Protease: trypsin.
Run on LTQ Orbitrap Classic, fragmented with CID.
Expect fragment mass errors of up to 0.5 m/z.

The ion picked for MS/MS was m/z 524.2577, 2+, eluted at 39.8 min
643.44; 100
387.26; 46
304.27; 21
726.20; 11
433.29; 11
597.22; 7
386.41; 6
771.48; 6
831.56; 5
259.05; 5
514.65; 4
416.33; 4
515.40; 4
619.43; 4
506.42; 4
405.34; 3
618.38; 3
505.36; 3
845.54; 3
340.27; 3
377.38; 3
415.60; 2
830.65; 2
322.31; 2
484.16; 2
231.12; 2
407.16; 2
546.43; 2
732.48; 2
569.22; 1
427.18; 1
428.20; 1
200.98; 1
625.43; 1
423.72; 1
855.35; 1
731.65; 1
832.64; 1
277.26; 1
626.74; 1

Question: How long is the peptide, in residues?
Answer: It contains 8 residues.

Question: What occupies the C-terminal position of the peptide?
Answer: The residue is arginine (R).

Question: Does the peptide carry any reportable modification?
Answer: No.

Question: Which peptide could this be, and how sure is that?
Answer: {"EFQPLEER": "99%"}

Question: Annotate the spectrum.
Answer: y2 (304.27); y3 (433.29); y5 (643.44); y5++ (322.31); y6 (771.48); y6++ (386.41); b3 (405.34); y3-NH3 (416.33); b2-H2O (259.05); b3-H2O (387.26); a7 (845.54)